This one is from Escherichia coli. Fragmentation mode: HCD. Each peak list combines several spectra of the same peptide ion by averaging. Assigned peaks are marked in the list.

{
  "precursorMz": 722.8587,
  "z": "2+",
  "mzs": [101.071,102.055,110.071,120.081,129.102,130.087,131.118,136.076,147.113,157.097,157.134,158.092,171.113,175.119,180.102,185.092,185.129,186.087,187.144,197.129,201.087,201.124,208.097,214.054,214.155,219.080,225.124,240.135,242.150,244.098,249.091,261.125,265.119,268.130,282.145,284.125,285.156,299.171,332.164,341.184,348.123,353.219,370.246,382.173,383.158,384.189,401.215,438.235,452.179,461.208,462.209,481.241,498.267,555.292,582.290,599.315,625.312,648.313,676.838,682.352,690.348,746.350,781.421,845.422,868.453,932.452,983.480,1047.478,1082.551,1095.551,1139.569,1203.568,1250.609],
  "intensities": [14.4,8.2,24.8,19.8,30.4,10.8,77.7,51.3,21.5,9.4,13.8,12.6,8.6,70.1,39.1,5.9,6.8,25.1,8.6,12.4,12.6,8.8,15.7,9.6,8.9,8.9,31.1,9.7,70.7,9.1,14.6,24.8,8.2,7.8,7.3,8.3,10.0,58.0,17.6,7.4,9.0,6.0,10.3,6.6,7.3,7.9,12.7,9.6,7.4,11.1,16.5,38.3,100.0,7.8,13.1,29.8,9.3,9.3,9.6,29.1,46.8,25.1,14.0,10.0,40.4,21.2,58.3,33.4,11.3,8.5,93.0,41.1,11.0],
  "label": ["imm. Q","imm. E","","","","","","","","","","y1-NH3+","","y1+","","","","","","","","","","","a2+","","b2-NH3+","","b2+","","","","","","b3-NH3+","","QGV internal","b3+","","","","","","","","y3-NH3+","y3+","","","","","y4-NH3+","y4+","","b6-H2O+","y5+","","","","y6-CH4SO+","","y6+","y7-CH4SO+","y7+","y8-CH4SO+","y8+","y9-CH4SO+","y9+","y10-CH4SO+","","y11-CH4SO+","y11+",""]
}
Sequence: LQGVDSVM(ox)TPPER [99%]
PTMs: oxidation on M8
Formula: C60H101N17O22S
Theoretical neutral mass: 1443.7028 Da
Explained intensity: 55%
From protein: Probable acrylyl-CoA reductase AcuI (acuI, P26646)
Location: 262-274
Stretches of unproven order: L1-Q2, P11-E12